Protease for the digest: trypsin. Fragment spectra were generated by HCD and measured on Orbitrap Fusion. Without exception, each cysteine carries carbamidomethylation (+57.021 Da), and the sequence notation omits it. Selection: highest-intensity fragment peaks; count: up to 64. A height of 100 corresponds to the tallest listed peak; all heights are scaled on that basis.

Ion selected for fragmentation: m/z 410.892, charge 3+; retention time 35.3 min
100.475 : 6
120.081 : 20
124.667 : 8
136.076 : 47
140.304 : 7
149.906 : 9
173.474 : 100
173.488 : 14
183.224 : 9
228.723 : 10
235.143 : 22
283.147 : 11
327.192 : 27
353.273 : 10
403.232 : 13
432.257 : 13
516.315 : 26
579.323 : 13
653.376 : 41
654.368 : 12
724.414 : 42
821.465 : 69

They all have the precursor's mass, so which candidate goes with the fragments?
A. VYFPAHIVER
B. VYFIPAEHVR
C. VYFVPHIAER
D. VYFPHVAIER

A: VYFPAHIVER. b and y ions with a match: 6 for A, 1 for B, 1 for C and 2 for D.

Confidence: firm
Fragment matches: imm(F) at 120.08, imm(Y) at 136.08, a(2) at 235.14, y(5)^2+ at 327.19, y(3) at 403.23, y(4) at 516.32, y(5) at 653.38, y(6) at 724.41, y(7) at 821.47